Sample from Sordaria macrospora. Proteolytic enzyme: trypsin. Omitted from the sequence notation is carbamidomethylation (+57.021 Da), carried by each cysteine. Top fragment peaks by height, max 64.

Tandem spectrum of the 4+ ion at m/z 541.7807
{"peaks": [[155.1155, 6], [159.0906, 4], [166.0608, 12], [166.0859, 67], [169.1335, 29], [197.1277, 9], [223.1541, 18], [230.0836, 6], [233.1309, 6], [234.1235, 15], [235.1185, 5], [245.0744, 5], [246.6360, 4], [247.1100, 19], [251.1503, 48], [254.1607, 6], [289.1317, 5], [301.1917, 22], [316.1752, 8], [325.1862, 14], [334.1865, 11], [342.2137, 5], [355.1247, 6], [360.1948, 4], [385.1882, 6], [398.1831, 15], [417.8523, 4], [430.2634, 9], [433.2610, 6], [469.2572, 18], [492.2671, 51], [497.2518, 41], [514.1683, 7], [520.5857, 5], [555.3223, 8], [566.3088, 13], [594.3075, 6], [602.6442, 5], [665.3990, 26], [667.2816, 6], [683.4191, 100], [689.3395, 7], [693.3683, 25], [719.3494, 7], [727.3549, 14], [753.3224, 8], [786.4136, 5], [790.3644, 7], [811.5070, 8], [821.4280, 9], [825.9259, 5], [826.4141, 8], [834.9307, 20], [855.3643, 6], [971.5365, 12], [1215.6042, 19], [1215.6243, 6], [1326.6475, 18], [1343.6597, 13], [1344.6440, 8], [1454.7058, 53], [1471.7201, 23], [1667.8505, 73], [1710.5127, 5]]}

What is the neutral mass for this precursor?
2163.094 Da, i.e. (m/z − 1.00728) × 4.

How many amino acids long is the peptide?
Residue count: 18.

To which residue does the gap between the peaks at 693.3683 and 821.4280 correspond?
The observed gap, 128.0597, agrees with the residue mass of glutamine (Q), 128.0586.

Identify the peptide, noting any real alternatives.
VM[Oxidation]LHPVQQDECKPRPSVK
Match probability: 0.99
Runners-up: none found

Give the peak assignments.
| m/z | ion |
|---|---|
| 430.2634 | y4 |
| 683.4191 | y6 |
| 342.2137 | y6^2+ |
| 811.5070 | y7 |
| 971.5365 | y8 |
| 1215.6243 | y10 |
| 1343.6597 | y11 |
| 1471.7201 | y12 |
| 1667.8505 | y14 |
| 247.1100 | b2 |
| 360.1948 | b3 |
| 497.2518 | b4 |
| 594.3075 | b5 |
| 693.3683 | b6 |
| 821.4280 | b7 |
| 665.3990 | y6-18 |
| 1326.6475 | y11-17 |
| 1454.7058 | y12-17 |
| 727.3549 | y12-18^2+ |
| 825.9259 | y14-17^2+ |
| 469.2572 | a4 |
| 566.3088 | a5 |
| 169.1335 | internal PV-28 |
| 197.1277 | internal PV |
| 223.1541 | internal LH-28 |
| 235.1185 | internal HP |
| 245.0744 | internal DE |
| 251.1503 | internal LH |
| 254.1607 | internal PR |
| 289.1317 | internal CK |
| 325.1862 | internal PVQ |
| 334.1865 | internal HPV |
| 398.1831 | internal M[Oxidation]LH |